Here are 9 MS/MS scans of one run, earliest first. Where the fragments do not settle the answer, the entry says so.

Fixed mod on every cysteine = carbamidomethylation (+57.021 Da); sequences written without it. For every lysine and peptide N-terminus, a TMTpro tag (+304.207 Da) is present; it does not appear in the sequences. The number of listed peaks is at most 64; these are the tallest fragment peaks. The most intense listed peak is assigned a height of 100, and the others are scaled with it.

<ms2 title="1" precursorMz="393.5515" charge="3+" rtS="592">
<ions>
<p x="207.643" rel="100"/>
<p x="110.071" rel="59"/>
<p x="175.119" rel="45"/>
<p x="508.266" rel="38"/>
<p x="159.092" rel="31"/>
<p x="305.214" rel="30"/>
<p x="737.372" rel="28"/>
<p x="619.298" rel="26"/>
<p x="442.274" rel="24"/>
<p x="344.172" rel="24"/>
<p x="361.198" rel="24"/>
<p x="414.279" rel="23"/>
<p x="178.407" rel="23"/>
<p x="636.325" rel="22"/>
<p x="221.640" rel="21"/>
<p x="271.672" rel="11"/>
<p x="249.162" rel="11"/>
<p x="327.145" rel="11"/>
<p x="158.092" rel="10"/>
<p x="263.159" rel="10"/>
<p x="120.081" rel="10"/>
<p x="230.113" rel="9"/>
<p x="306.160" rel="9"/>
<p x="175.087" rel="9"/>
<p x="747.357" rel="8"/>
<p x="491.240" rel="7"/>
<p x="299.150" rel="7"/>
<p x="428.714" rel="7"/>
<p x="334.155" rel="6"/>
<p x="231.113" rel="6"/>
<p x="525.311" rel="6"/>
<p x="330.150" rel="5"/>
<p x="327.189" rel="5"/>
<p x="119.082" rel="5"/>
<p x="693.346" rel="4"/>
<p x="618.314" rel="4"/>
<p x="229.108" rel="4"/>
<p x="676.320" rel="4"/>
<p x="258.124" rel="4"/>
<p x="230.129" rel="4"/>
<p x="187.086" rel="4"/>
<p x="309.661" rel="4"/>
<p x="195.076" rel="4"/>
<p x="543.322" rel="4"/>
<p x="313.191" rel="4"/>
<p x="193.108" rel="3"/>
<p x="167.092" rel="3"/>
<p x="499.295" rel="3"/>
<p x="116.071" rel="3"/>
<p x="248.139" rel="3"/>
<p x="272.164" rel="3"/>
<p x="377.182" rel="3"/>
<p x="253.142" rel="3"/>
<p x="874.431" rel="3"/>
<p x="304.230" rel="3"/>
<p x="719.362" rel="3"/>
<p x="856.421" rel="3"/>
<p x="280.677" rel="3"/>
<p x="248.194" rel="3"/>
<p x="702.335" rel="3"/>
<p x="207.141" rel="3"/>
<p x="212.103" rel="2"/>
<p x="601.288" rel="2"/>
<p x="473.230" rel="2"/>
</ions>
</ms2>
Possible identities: none found

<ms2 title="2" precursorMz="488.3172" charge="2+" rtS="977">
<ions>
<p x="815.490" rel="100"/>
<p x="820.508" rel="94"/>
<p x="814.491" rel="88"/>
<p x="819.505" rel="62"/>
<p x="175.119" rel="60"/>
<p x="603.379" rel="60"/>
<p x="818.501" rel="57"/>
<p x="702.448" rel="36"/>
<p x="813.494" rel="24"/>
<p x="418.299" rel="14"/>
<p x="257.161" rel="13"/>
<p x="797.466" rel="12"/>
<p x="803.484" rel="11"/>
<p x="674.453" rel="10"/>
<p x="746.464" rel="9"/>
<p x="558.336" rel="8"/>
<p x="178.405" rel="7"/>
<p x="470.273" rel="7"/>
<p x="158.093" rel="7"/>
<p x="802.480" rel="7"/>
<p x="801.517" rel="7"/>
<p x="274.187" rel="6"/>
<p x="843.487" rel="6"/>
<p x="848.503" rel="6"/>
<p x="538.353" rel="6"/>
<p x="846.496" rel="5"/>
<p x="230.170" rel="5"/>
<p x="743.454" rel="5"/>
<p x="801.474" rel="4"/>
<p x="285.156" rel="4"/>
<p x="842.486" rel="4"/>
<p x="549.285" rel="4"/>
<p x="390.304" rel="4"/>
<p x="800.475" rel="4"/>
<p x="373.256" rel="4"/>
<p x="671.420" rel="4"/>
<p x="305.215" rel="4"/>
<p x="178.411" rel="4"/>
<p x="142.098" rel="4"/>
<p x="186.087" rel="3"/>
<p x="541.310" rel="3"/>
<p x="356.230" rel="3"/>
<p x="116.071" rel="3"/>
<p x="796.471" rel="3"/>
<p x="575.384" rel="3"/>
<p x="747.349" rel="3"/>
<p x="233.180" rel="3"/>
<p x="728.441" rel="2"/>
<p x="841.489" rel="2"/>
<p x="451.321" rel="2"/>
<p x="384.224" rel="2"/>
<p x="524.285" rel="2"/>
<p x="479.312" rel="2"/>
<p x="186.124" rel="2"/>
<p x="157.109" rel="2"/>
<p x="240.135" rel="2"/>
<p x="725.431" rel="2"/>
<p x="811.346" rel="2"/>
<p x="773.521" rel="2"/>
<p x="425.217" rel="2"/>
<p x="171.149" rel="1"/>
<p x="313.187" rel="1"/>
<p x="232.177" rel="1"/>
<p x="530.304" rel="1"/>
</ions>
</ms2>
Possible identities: no reliable match

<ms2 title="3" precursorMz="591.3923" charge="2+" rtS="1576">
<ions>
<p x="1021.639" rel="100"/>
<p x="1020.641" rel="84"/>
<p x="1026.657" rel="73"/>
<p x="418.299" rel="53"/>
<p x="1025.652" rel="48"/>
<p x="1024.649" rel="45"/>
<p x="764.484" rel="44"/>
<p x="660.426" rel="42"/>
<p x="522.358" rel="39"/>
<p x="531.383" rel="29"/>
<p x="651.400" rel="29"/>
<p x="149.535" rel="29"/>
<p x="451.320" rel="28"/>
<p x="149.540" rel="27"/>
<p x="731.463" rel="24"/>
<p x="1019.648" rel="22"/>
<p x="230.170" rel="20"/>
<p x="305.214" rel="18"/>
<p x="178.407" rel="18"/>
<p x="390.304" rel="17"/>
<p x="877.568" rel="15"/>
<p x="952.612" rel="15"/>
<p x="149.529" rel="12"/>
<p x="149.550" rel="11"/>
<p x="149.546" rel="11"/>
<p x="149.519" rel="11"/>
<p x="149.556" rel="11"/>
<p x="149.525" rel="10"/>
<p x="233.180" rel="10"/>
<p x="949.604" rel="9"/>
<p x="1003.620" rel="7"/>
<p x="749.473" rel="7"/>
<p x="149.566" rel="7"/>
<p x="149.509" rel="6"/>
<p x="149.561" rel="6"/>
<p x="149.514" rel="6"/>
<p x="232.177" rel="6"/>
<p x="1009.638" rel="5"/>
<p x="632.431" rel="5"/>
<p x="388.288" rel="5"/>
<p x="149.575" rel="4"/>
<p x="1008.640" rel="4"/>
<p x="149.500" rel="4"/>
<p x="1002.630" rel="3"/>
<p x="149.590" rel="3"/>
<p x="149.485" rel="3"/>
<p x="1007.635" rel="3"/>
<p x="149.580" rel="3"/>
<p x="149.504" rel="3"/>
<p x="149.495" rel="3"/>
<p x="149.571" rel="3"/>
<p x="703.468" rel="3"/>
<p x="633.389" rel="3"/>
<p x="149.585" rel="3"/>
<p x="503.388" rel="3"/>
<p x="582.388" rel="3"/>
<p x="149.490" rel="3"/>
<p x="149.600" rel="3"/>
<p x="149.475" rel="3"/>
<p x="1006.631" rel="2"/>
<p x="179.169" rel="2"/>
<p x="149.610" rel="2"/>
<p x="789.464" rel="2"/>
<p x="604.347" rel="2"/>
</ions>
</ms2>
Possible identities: no reliable match

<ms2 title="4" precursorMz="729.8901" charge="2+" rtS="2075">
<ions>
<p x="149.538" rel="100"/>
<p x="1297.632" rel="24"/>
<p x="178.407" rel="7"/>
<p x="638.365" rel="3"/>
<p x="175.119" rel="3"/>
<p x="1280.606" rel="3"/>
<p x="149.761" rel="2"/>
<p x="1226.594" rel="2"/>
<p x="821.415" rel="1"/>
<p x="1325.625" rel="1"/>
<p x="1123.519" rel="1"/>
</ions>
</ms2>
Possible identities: no peptide assigned

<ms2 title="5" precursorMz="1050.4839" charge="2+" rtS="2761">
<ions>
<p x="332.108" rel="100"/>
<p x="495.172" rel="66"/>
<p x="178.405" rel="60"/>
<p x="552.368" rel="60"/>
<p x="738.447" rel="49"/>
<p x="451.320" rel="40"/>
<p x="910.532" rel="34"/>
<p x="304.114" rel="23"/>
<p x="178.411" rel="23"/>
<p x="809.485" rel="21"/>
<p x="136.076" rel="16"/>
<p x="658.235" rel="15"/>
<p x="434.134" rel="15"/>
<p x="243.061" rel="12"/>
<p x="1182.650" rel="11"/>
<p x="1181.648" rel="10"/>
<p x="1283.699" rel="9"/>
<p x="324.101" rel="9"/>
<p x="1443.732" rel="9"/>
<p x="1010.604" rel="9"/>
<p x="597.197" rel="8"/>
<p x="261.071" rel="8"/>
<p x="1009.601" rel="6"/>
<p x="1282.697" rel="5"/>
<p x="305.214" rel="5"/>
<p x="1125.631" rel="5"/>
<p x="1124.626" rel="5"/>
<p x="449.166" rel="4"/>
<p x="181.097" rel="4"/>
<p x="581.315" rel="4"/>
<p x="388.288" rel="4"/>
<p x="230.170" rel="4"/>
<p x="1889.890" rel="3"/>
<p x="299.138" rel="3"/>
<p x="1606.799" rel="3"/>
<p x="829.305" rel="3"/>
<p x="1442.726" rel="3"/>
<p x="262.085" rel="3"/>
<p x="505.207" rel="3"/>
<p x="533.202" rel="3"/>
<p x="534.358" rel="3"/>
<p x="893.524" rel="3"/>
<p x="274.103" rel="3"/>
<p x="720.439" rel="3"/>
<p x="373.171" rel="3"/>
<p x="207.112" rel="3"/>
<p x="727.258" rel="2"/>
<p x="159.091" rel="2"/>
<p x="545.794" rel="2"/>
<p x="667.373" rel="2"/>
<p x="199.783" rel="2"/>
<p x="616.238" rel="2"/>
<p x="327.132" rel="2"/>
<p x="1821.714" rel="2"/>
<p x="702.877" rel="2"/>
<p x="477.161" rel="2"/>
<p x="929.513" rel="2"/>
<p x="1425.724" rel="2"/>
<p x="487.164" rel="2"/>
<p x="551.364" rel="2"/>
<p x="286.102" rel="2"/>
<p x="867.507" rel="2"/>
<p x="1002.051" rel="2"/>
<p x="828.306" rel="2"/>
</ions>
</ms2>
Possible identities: unidentified

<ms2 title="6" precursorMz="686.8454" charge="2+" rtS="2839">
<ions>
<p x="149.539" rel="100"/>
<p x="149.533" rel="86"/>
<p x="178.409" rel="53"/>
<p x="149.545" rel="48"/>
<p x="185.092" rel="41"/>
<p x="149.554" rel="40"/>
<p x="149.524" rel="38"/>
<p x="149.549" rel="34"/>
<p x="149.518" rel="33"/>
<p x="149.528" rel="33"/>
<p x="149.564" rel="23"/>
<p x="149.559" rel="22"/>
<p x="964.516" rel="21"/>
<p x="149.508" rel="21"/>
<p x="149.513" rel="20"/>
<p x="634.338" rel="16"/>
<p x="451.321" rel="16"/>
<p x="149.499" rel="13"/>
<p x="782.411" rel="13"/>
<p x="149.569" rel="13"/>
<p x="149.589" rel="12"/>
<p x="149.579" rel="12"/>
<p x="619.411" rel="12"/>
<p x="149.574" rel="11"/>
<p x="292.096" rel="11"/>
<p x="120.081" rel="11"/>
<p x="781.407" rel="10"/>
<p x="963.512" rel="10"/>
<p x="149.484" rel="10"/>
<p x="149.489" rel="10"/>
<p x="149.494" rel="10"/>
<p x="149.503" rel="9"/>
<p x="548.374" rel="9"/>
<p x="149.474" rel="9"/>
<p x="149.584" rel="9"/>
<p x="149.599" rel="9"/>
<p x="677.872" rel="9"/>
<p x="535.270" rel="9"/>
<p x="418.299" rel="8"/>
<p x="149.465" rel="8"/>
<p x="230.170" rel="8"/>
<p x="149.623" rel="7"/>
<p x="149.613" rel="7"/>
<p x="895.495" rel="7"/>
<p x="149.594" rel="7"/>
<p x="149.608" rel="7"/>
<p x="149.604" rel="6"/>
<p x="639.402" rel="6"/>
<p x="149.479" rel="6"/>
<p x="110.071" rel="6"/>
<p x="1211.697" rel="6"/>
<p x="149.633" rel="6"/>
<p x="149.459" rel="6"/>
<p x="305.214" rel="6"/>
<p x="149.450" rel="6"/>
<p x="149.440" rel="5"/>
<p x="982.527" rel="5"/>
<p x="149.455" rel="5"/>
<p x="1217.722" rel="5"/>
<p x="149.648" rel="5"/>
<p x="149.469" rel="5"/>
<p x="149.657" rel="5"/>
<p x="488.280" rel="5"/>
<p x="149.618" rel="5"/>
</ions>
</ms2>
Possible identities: none found

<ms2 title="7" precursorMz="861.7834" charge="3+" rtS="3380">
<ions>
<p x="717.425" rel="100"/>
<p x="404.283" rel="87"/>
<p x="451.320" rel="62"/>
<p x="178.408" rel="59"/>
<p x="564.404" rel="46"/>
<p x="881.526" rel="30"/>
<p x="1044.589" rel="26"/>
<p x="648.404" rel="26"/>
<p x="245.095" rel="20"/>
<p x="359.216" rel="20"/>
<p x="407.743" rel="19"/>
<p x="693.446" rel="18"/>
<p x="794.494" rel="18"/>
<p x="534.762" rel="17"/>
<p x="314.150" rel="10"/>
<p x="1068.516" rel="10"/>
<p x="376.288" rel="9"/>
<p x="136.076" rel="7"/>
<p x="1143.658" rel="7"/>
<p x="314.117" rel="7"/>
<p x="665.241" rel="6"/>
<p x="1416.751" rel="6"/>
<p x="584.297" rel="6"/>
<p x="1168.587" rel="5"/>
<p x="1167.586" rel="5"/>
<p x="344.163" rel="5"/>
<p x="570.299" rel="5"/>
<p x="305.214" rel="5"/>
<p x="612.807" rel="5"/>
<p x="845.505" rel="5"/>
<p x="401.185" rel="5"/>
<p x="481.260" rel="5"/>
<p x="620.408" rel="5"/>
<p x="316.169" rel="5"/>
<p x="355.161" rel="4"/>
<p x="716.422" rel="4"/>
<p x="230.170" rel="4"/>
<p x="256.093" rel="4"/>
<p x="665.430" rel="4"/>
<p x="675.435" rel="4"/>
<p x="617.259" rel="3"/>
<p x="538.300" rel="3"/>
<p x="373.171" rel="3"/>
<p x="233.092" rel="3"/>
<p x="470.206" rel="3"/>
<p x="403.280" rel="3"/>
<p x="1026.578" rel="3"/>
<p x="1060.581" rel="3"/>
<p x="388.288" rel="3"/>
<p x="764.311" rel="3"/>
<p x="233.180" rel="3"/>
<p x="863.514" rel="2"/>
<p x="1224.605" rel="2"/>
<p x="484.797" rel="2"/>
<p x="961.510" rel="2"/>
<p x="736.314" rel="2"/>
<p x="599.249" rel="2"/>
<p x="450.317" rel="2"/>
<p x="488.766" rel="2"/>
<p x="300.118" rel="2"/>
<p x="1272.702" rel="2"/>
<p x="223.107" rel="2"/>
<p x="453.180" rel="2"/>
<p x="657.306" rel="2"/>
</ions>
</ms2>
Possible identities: no reliable match

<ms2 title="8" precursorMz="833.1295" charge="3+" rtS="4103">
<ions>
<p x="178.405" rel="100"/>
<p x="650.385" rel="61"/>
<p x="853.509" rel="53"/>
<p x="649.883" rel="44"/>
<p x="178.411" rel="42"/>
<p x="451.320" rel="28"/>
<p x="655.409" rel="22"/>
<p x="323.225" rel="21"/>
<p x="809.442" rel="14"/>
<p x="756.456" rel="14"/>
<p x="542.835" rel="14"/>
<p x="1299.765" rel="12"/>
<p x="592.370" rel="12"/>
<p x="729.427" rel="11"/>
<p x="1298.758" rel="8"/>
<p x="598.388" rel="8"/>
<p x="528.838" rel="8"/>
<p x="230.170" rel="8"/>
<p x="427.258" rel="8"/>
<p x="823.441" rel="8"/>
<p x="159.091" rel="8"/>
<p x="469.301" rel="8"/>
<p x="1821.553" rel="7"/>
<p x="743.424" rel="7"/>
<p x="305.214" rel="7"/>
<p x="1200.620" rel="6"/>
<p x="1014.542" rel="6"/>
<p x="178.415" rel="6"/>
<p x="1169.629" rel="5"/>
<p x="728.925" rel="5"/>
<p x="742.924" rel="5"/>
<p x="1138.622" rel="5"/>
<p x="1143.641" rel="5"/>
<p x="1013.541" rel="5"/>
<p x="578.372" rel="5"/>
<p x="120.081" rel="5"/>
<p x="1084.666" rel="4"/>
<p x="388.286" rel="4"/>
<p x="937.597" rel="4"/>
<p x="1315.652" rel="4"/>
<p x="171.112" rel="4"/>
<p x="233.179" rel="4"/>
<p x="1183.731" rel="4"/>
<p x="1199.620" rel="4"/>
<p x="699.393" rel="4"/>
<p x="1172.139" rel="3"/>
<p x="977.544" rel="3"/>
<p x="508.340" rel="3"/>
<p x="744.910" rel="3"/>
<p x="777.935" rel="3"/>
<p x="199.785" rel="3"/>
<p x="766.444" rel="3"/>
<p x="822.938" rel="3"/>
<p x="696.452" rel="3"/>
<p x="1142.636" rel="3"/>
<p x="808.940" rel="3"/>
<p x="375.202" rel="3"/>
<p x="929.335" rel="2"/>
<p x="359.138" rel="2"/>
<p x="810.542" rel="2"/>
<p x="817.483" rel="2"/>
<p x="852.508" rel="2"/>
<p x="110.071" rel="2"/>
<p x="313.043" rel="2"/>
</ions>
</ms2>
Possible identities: none found

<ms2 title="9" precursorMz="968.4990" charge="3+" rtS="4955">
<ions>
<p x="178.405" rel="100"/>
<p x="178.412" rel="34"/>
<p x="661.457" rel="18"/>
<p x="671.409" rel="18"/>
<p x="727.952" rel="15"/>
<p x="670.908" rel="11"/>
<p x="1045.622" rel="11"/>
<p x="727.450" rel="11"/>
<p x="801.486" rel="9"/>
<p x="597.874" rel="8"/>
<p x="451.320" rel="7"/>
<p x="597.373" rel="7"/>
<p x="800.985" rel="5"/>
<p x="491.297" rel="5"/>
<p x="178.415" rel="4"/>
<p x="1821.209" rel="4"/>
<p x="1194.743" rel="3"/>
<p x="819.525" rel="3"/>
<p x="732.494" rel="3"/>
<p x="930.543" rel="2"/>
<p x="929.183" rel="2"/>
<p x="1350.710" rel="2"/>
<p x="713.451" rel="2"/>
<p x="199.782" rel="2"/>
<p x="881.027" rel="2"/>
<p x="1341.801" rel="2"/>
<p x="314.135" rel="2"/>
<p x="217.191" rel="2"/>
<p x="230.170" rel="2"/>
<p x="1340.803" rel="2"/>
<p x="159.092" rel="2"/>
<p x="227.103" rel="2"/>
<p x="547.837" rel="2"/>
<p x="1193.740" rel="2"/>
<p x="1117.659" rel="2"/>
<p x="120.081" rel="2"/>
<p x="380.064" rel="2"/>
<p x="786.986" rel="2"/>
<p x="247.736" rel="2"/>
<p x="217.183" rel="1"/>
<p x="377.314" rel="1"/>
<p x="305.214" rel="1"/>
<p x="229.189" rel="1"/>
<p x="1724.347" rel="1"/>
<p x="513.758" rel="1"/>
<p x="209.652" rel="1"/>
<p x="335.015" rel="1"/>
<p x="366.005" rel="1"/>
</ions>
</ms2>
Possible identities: no confident match

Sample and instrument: The sample was sourced from Homo sapiens. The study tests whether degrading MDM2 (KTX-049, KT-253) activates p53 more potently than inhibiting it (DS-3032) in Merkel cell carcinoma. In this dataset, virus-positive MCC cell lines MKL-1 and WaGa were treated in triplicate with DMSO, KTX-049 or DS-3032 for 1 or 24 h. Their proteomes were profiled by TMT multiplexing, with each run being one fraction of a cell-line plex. Peptides were produced with trypsin as the protease. Measured on Orbitrap Fusion Lumos (HCD).